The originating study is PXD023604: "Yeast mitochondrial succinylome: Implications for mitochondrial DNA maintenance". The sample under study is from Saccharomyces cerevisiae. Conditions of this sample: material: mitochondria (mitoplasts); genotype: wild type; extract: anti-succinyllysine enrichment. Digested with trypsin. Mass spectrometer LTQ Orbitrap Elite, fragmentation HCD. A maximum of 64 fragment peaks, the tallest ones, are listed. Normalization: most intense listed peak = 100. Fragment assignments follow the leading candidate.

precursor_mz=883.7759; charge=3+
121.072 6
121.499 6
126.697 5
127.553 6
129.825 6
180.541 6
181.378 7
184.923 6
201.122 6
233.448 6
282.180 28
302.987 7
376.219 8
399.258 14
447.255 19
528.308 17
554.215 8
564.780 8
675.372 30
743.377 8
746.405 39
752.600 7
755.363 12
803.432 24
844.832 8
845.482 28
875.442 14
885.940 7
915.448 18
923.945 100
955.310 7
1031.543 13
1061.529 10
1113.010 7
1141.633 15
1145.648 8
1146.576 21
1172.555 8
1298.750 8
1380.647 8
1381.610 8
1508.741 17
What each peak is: y3 at 376.219, y4 at 447.255, y6 at 746.405, y7 at 845.482, y9 at 1031.543, y10 at 1146.576, y12 at 1380.647, y17++ at 923.945, y19++ at 1061.529, b2 at 201.122, b4 at 399.258, b5 at 528.308, b6 at 675.372, b7 at 803.432, b10 at 1141.633, y10-H2O++ at 564.780, y17-NH3++ at 915.448, b3-H2O at 282.180
Top candidate: VTVVEFQPQIGASM(+15.99)DGEVAK(+100.02)ATQK
Certainty: near certain
Mods: oxidation on M14 and succinylation on K20 | Molecular formula: C114H185N29O41S | Calculated mass: 2648.3003 Da | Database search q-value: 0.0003 | Species: Saccharomyces cerevisiae | Observed mass: 2648.306 Da | Residues whose order the peaks leave open: V1-T2, P8-I10, G11-A12, S13-M14, G16-E17, A19-K20, T22-K24